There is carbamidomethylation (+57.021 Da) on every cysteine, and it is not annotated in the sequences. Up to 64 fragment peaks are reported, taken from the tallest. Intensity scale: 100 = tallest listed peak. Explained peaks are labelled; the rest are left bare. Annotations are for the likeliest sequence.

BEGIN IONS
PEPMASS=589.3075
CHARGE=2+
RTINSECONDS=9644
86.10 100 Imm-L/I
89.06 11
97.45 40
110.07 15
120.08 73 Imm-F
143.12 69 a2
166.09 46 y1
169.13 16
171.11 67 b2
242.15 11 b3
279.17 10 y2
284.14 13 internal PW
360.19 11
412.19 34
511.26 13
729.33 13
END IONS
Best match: GIAPWQVM[Oxidation]LF 50%; GIAPW[Oxidation]QVMLF 15%; something else 35%
Localization is not certain.
Neutral mass: 1176.600 Da

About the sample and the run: The protease used was trypsin. Measured on Q Exactive Plus.